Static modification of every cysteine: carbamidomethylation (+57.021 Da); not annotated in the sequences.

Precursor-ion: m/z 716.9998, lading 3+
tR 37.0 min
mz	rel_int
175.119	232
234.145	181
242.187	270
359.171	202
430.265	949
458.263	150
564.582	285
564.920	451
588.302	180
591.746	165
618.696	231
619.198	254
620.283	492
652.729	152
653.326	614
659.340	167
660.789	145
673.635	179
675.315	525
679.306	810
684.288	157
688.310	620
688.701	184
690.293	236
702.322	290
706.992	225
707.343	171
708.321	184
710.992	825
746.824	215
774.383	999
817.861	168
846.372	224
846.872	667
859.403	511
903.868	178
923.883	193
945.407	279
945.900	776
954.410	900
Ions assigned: 175.119 = y1 +R; 675.315 = y8; 774.383 = y9 +V; 591.746 = y13++; 746.824 = y16++ +PNV; 817.861 = y18++ +AA; 846.372 = y19++ +G; 954.410 = y21++ +TD; 242.187 = b2 +IK; 458.263 = b4 +TD; 688.310 = b14++; 945.407 = y21-H2O++; 945.900 = y21-NH3++; 679.306 = b14-H2O++; 430.265 = a4; 710.992 = p-H2O+++
Best match: IKTDGAAPNVAPSDVGGGGGTNR + a calcium ion in place of two protons (+37.947 Da) (site open)
How sure: 0.40
Observed mass: 2147.978 Da

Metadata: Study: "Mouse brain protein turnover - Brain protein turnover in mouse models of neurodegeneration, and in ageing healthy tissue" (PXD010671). Organism of origin: Mus musculus. Sample conditions: medium: heavy lysine (13C6-lysine) diet. The proteins had been digested by trypsin. These are HCD spectra acquired on Q Exactive.